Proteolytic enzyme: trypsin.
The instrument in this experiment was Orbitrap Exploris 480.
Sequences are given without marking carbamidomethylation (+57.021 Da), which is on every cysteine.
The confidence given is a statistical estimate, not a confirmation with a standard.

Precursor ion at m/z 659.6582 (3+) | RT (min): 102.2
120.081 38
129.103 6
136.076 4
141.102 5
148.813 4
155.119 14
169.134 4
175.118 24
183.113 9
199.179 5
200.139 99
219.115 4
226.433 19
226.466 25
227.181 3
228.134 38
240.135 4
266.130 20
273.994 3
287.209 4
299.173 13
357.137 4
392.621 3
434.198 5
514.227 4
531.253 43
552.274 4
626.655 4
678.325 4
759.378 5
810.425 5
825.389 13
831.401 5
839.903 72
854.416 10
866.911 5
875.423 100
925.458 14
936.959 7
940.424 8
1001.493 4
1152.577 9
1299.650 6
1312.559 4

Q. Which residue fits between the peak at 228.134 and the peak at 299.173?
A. Peak-to-peak difference 71.039; matches alanine (A), residue mass 71.037.

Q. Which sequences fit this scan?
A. NIAPLRAWDDFFPGSDR
P(correct): 99%

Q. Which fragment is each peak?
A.
| m/z | ion |
|---|---|
| 120.081 | Imm-F |
| 175.118 | y1 |
| 200.139 | a2 |
| 228.134 | b2 |
| 266.130 | y5++ |
| 299.173 | b3 |
| 434.198 | y4 |
| 514.227 | y5-NH3 |
| 531.253 | y5 |
| 678.325 | y6 |
| 825.389 | y7 |
| 831.401 | y14-NH3++ |
| 839.903 | y14++ |
| 866.911 | y15-NH3++ |
| 875.423 | y15++ |
| 940.424 | y8 |
| 1152.577 | b10 |
| 1299.650 | b11 |
| 1312.559 | y11 |